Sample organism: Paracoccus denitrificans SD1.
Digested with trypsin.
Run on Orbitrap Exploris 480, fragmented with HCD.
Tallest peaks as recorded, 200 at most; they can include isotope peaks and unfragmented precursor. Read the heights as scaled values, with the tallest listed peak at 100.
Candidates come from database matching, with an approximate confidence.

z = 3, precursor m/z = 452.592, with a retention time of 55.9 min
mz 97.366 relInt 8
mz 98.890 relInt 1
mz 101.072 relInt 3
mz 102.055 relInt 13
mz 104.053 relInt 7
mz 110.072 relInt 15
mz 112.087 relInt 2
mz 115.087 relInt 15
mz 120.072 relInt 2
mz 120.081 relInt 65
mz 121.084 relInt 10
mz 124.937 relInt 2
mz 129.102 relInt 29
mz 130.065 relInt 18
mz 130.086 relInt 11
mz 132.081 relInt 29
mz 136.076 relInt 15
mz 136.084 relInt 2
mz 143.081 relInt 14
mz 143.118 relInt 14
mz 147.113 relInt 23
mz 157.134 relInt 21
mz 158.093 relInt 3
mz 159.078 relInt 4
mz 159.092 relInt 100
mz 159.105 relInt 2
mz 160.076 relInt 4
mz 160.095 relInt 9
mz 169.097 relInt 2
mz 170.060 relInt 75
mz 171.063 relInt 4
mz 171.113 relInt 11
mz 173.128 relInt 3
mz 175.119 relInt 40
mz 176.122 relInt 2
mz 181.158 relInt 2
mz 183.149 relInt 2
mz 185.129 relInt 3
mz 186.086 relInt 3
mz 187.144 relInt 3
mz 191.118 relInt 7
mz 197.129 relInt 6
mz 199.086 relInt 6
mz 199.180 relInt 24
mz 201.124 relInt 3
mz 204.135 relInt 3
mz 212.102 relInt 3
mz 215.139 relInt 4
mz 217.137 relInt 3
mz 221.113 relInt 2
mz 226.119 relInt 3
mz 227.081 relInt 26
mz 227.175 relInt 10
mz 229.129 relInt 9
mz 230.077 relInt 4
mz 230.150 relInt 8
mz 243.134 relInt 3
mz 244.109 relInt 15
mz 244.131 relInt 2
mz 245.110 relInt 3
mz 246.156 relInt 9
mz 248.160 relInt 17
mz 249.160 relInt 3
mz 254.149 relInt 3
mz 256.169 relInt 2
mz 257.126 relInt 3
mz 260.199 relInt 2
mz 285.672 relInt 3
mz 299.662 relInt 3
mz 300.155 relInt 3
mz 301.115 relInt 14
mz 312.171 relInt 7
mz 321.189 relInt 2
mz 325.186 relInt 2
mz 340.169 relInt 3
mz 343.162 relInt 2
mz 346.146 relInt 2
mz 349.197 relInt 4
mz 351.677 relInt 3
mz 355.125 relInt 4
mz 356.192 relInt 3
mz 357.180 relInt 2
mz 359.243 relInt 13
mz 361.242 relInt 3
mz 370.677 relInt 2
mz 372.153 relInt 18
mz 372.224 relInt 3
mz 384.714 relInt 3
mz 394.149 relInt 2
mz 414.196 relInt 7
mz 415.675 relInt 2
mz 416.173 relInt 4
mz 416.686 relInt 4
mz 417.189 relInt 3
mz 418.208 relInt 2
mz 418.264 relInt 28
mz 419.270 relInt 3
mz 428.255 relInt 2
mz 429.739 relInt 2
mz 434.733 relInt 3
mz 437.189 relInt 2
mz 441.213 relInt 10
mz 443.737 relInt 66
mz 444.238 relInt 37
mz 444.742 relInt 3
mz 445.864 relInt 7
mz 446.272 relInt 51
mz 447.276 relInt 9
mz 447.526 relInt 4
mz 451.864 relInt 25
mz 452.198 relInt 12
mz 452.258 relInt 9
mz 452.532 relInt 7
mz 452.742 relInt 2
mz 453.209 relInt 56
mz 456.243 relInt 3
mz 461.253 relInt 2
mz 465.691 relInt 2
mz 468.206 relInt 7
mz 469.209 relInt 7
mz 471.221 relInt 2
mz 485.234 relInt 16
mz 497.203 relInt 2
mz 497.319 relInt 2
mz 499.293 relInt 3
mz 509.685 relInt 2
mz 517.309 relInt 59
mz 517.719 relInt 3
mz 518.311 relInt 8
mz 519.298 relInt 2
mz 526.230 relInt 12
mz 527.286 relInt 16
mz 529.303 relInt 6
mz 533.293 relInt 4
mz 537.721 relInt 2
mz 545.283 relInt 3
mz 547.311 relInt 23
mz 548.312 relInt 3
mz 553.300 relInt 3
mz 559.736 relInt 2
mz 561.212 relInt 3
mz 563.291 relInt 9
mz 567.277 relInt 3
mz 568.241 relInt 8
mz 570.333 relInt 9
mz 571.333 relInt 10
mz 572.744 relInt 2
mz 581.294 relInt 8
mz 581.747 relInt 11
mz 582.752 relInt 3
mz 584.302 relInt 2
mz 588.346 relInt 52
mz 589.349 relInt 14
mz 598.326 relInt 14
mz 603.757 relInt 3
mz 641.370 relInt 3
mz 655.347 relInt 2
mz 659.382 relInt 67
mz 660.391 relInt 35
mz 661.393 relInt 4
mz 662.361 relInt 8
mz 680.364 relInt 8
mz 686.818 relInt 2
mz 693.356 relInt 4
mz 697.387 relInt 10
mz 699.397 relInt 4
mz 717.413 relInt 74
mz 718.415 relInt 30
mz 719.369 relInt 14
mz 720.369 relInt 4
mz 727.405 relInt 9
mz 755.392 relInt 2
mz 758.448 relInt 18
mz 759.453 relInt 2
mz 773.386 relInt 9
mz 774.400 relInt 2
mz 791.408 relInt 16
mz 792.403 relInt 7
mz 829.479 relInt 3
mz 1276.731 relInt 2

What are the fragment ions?
m/z 175.119: y1
m/z 246.156: y2
m/z 359.243: y3
m/z 446.272: y4
m/z 517.309: y5
m/z 588.346: y6
m/z 659.382: y7
m/z 758.448: y8
m/z 227.175: b2
m/z 456.243: b4
m/z 527.286: b5
m/z 598.326: b6
m/z 697.387: b7
m/z 158.093: y1-NH3
m/z 229.129: y2-NH3
m/z 499.293: y5-H2O
m/z 570.333: y6-H2O
m/z 285.672: y6-H2O^2
m/z 641.370: y7-H2O
m/z 321.189: y7-H2O^2
m/z 581.294: b6-NH3
m/z 680.364: b7-NH3
m/z 199.180: a2
m/z 257.126: int NAA
m/z 301.115: int DNA
m/z 343.162: int IDN
m/z 356.192: int NAAV
m/z 372.153: int DNAA
m/z 414.196: int IDNA
m/z 112.087: R-NH3 immonium
m/z 176.122: y1 iso1
m/z 447.276: y4 iso1
m/z 518.311: y5 iso1
m/z 589.349: y6 iso1
m/z 660.391: y7 iso1
m/z 661.393: y7 iso2
m/z 759.453: y8 iso1

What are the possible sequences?
- IIDNAAVAAASLAR (confidence 99%)